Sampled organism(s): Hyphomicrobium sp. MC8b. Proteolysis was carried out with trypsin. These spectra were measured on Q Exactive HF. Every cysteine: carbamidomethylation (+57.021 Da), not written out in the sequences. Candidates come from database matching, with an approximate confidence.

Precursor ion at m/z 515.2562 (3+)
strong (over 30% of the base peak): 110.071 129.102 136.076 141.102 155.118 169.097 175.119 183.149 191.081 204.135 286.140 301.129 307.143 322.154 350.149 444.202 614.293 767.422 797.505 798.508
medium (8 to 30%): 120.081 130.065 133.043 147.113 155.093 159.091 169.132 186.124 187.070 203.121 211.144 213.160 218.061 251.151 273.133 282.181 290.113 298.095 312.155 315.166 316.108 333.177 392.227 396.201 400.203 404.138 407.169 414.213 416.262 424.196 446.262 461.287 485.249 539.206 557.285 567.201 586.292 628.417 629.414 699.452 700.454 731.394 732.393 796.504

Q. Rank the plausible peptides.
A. YWGCPIPIIHCK
Estimated probability: 99%

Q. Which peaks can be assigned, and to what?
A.
| m/z | ion |
|---|---|
| 147.11 | y1 |
| 307.14 | y2 |
| 444.20 | y3 |
| 557.29 | y4 |
| 767.42 | y6 |
| 350.15 | b2 |
| 407.17 | b3 |
| 567.20 | b4 |
| 129.10 | y1-H2O |
| 290.11 | y2-NH3 |
| 322.15 | a2 |
| 539.21 | a4 |
| 404.14 | internal WGC |
| 461.29 | internal PIIH |
| 110.07 | immonium H |
| 133.04 | immonium C(cam) |
| 136.08 | immonium Y |
| 159.09 | immonium W |

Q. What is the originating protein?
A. Leucine--tRNA ligase (leuS, A0A1I7NSD5, Hyphomicrobium facile), residues 441 to 452.

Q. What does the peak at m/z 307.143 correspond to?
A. m/z 307.143 is assigned as y2, that is, the last 2 residues (CK), charge 1+.

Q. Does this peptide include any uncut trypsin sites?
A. None.

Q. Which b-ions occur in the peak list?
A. b2, b3 and b4.